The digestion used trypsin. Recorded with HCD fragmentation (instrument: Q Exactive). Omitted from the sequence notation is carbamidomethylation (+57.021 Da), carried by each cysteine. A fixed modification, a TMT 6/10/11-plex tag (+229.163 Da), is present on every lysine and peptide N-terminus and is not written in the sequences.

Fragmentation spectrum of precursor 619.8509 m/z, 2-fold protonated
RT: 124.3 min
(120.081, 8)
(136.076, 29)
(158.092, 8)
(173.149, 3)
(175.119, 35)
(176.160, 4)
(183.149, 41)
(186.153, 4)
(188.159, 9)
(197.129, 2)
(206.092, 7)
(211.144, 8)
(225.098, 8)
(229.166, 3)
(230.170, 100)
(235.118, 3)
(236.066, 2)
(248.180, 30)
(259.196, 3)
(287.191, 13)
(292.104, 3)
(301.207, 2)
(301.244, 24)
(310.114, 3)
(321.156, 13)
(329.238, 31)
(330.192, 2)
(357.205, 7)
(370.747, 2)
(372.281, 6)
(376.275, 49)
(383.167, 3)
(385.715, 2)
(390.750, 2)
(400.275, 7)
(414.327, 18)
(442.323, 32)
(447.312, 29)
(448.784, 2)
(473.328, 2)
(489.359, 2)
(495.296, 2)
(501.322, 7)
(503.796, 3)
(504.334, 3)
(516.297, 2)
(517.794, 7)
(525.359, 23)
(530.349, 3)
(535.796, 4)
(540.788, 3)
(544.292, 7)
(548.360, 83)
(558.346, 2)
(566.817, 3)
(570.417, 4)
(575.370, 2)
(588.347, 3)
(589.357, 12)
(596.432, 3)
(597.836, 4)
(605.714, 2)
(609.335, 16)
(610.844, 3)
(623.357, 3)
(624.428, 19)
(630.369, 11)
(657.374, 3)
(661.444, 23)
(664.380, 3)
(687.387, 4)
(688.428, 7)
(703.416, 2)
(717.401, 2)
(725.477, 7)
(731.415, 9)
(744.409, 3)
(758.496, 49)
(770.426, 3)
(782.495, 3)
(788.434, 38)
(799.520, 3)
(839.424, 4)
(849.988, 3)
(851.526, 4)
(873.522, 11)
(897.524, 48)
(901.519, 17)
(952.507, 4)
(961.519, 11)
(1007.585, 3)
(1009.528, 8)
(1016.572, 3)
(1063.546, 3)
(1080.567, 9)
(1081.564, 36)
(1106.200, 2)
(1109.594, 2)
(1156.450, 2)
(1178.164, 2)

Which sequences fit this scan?
1) GLTETGLYR	very high

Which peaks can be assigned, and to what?
| m/z | ion |
|---|---|
| 175.12 | y1 |
| 609.34 | y5 |
| 839.42 | y7 |
| 952.51 | y8 |
| 287.19 | b1 |
| 400.28 | b2 |
| 501.32 | b3 |
| 630.37 | b4 |
| 731.42 | b5 |
| 788.43 | b6 |
| 901.52 | b7 |
| 158.09 | y1-17 |
| 321.16 | y2-17 |
| 770.43 | b6-18 |
| 259.20 | a1 |
| 372.28 | a2 |
| 473.33 | a3 |
| 703.42 | a5 |
| 873.52 | a7 |
| 610.84 | precursor-18(2+) |
| 136.08 | Imm-Y |
| 230.17 | intact tag |

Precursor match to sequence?
The computed m/z is 619.8507; the error is therefore +0.2 ppm.

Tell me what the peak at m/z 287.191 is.
m/z 287.191 represents b1, namely the first residue (G), charge 1+.

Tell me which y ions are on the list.
y1, y5, y7 and y8.